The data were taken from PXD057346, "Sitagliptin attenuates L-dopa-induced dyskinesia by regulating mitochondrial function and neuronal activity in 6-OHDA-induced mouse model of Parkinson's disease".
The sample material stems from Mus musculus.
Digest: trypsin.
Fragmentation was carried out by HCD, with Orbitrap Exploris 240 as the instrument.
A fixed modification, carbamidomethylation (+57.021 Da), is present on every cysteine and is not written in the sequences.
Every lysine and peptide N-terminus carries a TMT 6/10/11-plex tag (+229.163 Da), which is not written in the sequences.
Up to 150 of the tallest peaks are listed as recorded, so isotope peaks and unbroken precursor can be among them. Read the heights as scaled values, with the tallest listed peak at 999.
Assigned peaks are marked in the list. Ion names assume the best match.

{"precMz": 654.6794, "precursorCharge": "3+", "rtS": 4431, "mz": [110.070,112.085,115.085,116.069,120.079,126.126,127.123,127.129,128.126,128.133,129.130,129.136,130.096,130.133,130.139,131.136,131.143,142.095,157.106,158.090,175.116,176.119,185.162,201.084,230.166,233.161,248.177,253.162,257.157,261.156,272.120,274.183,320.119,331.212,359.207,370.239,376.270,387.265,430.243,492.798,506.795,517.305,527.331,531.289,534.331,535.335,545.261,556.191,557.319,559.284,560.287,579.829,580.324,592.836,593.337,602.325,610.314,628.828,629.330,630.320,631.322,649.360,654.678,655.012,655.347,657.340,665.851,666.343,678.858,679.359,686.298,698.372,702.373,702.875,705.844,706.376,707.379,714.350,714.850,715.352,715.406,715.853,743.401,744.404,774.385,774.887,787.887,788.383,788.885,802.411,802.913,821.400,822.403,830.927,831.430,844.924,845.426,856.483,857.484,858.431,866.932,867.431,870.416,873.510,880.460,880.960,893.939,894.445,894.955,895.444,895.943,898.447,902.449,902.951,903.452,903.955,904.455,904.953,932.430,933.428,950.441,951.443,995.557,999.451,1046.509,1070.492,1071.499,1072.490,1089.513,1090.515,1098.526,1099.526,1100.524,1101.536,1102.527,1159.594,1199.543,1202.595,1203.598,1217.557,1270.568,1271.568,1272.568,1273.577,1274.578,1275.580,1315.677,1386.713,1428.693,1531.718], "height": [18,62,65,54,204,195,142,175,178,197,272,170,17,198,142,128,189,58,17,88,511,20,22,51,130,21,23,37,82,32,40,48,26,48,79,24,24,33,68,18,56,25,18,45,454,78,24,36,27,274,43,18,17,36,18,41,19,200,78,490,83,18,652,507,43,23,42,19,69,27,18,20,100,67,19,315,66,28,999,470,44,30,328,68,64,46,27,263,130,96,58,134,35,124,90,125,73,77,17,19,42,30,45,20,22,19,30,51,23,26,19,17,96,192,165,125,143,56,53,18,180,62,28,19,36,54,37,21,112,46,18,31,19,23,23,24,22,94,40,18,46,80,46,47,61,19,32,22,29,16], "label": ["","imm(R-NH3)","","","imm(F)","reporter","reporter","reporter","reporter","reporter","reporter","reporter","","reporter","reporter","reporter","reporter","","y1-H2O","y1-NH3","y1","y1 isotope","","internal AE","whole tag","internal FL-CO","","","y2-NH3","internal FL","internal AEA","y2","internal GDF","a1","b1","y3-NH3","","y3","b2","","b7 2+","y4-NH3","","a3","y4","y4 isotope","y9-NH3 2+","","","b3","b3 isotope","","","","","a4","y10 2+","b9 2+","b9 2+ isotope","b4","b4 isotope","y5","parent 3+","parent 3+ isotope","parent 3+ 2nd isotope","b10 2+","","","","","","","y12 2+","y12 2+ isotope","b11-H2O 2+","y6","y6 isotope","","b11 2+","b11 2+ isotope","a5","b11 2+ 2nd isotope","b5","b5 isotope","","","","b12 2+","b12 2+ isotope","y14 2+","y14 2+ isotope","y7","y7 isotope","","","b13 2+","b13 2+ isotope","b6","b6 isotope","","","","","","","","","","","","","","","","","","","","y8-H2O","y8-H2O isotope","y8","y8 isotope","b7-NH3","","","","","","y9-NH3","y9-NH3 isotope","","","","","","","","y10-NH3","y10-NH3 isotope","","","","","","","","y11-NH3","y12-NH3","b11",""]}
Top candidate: EAEALLREDGDFLVR, 0.99
Mods: only the fixed ones; Chemical formula: C83[13C]4H141N22[15N]O28; Mass error: -13.1 ppm; Bond coverage: 14 of 14; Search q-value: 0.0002; Order taken from the database: none